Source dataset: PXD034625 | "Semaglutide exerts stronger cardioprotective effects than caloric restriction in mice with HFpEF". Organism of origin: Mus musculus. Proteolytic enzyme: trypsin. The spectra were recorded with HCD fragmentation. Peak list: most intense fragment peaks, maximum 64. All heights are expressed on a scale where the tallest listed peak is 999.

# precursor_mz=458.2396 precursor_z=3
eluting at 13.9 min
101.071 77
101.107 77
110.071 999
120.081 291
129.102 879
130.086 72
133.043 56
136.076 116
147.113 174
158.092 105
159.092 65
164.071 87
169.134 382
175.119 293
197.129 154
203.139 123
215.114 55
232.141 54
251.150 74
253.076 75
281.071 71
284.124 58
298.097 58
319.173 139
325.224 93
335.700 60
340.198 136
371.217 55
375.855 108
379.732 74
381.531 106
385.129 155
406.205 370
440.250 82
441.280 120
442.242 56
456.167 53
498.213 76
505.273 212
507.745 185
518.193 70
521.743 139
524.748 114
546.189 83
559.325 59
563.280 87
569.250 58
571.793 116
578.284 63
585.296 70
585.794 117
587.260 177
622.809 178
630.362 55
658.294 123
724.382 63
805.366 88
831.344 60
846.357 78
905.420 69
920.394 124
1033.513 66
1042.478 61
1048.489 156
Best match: KPVKDFASC[Carbamidomethyl]HLA (99%)
Modifications: carbamidomethylation on C9
Monoisotopic mass: 1371.6969 Da
Precursor mass error: +0.0 ppm
Bond coverage: 8 of 11
Measured neutral mass: 1371.697 Da
Order not fixed by the main ion series: P2-V3, S8-C9, L11-A12
What each peak is: y2 (203.139); y3 (340.198); y5 (587.260); y6 (658.294); y7 (805.366); y8 (920.394); y9 (1048.489); y9++ (524.748); y11++ (622.809); b3 (325.224); b9 (1033.513); b10++ (585.794); y5-H2O (569.250); a1 (101.107); SC[Carbamidomethyl]H internal (385.129); PVKD internal (440.250); ASC[Carbamidomethyl]H internal (456.167); SC[Carbamidomethyl]HL internal (498.213); Imm-H (110.071); Imm-F (120.081); Imm-C(cam) (133.043)